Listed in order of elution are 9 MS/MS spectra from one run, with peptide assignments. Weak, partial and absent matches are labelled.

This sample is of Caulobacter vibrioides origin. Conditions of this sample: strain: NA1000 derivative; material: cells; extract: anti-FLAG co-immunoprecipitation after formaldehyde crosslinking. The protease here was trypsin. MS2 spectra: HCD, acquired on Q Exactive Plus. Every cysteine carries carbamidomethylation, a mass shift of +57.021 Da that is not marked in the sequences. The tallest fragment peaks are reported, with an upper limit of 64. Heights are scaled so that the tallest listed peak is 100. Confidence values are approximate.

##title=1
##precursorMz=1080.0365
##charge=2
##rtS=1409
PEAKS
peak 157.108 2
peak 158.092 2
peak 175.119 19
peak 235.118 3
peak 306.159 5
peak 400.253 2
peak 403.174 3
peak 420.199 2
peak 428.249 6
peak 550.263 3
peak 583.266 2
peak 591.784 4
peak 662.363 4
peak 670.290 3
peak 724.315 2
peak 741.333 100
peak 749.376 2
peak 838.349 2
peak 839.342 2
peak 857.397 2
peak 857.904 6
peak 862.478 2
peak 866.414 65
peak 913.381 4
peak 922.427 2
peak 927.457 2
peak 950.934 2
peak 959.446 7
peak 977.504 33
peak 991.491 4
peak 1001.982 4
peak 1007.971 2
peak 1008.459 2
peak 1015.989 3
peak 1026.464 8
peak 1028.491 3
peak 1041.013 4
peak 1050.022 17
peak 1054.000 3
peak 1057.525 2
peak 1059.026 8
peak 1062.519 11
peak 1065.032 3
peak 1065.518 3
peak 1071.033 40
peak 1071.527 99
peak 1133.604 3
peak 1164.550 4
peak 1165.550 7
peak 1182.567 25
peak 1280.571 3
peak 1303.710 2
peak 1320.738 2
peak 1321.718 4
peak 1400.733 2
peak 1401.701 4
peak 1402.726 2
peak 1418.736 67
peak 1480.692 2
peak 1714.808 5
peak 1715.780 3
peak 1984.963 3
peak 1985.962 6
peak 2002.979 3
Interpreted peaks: 175.119 [y1], 306.159 [y2], 420.199 [y3], 583.266 [y4], 670.290 [y5], 741.333 [y6], 913.381 [y8], 1026.464 [y9], 1182.567 [y10], 591.784 [y10²⁺], 866.414 [y15²⁺], 959.446 [y17²⁺], 1015.989 [y18²⁺], 428.249 [b4], 662.363 [b6], 862.478 [b8], 977.504 [b9], 1133.604 [b10], 1303.710 [b12], 1418.736 [b13], 927.457 [b17²⁺], 1984.963 [b18], 157.108 [y1-H2O], 158.092 [y1-NH3], 403.174 [y3-NH3], 724.315 [y6-NH3], 838.349 [y7-H2O], 839.342 [y7-NH3], 1008.459 [y9-H2O], 1164.550 [y10-H2O], 1165.550 [y10-NH3], 1280.571 [y11-NH3], 1480.692 [y13-NH3], 1714.808 [y15-NH3], 857.904 [y15-NH3²⁺], 922.427 [y16-NH3²⁺], 950.934 [y17-NH3²⁺], 1400.733 [b13-H2O], 1401.701 [b13-NH3], 400.253 [a4], 1071.033 [p-H2O²⁺], 1071.527 [p-NH3²⁺], 235.118 [PH internal], 550.263 [PHSID internal], 1985.962 [b18+i]
Best hit: KLGEPHSIDRLGDASYNMR (99%)
Formula: C91H147N29O30S
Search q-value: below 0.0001

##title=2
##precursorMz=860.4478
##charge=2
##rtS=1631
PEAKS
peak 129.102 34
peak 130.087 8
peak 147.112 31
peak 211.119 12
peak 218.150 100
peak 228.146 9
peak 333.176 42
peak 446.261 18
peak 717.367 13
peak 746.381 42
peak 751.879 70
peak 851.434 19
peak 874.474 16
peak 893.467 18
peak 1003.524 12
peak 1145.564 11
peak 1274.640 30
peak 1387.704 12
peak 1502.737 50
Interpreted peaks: 147.112 [y1], 218.150 [y2], 333.176 [y3], 446.261 [y4], 717.367 [y7], 228.146 [b2], 746.381 [b6], 874.474 [b7], 1003.524 [b8], 1274.640 [b11], 1387.704 [b12], 1502.737 [b13], 751.879 [b13²⁺], 129.102 [y1-H2O], 130.087 [y1-NH3], 211.119 [b2-NH3], 851.434 [p-H2O²⁺]
Best hit: AREFLEKEAAELDAK (99%)
Formula: C75H122N20O26
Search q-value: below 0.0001

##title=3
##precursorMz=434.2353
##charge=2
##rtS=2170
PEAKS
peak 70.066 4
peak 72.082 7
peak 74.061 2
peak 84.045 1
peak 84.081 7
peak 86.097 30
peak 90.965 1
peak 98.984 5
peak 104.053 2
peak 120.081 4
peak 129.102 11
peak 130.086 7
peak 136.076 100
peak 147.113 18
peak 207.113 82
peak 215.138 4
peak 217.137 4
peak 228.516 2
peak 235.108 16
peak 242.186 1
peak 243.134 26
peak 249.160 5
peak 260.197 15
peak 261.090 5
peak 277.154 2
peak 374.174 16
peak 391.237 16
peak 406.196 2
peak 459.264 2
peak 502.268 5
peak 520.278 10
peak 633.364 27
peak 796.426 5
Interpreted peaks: 147.113 [y1], 260.197 [y2], 391.237 [y3], 520.278 [y4], 633.364 [y5], 796.426 [y6], 235.108 [b2], 129.102 [y1-H2O], 130.086 [y1-NH3], 242.186 [y2-H2O], 502.268 [y4-H2O], 207.113 [a2], 215.138 [LE-CO internal], 243.134 [LE internal], 249.160 [YL-CO internal], 261.090 [EM internal], 277.154 [YL internal], 374.174 [LEM internal], 406.196 [YLE internal], 84.045 [Imm-E-H2O], 84.081 [Imm-K-NH3], 86.097 [Imm-L/I], 104.053 [Imm-M], 136.076 [Imm-Y]
Best hit: AYLEMLK (99%)
Formula: C40H66N8O11S
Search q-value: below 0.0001

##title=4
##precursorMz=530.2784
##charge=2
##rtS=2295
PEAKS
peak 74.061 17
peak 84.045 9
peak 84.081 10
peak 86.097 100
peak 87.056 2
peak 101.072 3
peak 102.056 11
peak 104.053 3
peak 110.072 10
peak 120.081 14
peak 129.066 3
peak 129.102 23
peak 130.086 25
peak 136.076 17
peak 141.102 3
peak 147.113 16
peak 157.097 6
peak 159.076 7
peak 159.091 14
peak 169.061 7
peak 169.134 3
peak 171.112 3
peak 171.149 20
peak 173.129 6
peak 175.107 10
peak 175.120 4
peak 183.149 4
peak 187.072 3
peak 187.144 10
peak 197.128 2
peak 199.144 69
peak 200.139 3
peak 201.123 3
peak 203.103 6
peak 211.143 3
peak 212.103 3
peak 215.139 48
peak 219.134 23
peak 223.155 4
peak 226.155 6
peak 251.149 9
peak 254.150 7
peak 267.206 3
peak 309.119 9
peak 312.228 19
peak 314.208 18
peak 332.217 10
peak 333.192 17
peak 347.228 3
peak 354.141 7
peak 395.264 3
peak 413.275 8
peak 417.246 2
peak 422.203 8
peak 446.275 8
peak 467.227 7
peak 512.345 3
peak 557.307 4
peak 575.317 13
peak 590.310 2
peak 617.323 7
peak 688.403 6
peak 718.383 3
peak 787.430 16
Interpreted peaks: 147.113 [y1], 333.192 [y2], 446.275 [y3], 575.317 [y4], 688.403 [y5], 187.072 [b2], 129.102 [y1-H2O], 130.086 [y1-NH3], 557.307 [y4-H2O], 169.061 [b2-H2O], 354.141 [b4-H2O], 467.227 [b5-H2O], 102.056 [a1], 159.076 [a2], 84.045 [Imm-E-H2O], 84.081 [Imm-K-NH3], 86.097 [Imm-L/I], 87.056 [Imm-N], 159.091 [Imm-W]
Best hit: EGANIELWK (99%)
Formula: C48H74N12O15
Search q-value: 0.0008

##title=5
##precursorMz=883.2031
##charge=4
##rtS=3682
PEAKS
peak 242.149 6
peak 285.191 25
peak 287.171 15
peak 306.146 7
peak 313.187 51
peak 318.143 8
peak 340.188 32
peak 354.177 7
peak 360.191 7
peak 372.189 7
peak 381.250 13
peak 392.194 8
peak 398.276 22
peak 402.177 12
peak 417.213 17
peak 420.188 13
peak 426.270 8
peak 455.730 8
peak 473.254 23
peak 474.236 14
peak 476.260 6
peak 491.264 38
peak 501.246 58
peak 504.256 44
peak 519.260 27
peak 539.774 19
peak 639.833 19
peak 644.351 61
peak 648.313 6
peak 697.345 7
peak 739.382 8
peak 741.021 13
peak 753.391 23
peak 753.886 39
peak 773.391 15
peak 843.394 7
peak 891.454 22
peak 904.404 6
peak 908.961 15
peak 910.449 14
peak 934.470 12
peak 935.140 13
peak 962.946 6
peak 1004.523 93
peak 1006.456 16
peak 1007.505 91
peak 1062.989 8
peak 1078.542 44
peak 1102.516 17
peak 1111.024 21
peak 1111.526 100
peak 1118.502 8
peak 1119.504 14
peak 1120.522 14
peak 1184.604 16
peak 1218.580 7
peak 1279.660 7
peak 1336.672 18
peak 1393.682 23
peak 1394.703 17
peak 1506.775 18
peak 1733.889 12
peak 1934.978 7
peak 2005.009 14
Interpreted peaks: 476.260 [y4], 644.351 [y6], 773.391 [y7], 910.449 [y8], 455.730 [y8²⁺], 1007.505 [y9], 504.256 [y9²⁺], 1078.542 [y10], 539.774 [y10²⁺], 360.191 [y10³⁺], 639.833 [y12²⁺], 1393.682 [y13], 697.345 [y13²⁺], 1506.775 [y14], 753.886 [y14²⁺], 1336.672 [y24²⁺], 891.454 [y24³⁺], 934.470 [y25³⁺], 1004.523 [y27³⁺], 306.146 [b3], 420.188 [b5], 519.260 [b6], 402.177 [b5-H2O], 501.246 [b6-H2O], 1934.978 [b18-H2O], 392.194 [a5], 491.264 [a6], 340.188 [PIE internal]
Best hit: GFTGGVPIEPETRPIWTNAIDTVAPHEPAPFGR (90%)
Formula: C161H241N43O47
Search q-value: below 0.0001
Probably mixed in: IAAGLPLSFTQDDVVFEGHAIECR, charge 3, m/z 882.44; its peaks: 313.187 [b4], 426.270 [b5], 648.313 [y5], 1118.502 [y9]

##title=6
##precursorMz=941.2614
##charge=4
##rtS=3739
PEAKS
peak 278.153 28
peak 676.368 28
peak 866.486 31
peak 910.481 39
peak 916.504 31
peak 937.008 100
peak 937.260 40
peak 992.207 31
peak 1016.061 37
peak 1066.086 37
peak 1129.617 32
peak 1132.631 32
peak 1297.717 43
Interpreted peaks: 278.153 [y2], 676.368 [y6], 866.486 [y17²⁺], 1129.617 [y21²⁺], 1132.631 [b11], 1016.061 [b19²⁺], 937.008 [p-NH3⁴⁺], 937.260 [p-NH3⁴⁺+i]
Best hit: GPEPRPVTLGQTVGDKWLVTSGLNAGDKVIVEGLMK (60%)

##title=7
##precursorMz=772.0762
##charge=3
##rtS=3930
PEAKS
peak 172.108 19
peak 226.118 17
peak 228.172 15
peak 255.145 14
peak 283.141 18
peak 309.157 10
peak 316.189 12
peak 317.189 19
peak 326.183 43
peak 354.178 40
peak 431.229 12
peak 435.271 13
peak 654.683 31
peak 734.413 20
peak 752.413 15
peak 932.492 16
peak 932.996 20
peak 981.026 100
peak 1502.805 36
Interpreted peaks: 435.271 [y3], 734.413 [y6], 1502.805 [y13], 932.492 [y16²⁺], 981.026 [y17²⁺], 226.118 [b3], 283.141 [b4], 354.178 [b5], 255.145 [a4], 326.183 [a5], 932.996 [y16²⁺+i]
Best hit: AGPGAPPTYPTLKDVDLADIFR (90%)
Formula: C106H164N26O32
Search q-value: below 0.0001

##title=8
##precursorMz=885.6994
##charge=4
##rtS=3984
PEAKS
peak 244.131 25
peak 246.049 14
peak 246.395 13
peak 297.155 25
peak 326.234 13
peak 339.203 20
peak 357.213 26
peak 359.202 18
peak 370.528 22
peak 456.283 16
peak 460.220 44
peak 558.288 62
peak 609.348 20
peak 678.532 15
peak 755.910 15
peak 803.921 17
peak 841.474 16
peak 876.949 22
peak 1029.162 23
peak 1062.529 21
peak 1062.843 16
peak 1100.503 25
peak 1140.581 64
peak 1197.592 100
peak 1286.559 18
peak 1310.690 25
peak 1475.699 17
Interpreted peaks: 558.288 [y5], 1100.503 [y9], 244.131 [b2], 357.213 [b3], 456.283 [b4], 339.203 [b3-H2O]
Best hit: DKLVSSEVRPAVEGLVSEGLSTWFEEHPNEAK (60%)

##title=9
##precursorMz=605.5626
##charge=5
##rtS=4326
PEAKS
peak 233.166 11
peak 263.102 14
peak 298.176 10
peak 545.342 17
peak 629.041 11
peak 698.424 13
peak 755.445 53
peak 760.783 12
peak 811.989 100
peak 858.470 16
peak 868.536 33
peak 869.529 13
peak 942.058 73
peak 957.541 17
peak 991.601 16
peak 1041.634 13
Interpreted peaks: 545.342 [y4], 698.424 [y12²⁺], 755.445 [y13²⁺], 811.989 [y14²⁺], 868.536 [y15²⁺], 942.058 [y16²⁺], 991.601 [y17²⁺], 263.102 [FD internal], 298.176 [PTV internal]
Best hit: AIFDLGKPTVVFLLNGRPLSINLLKER (90%)
Formula: C141H235N37O36
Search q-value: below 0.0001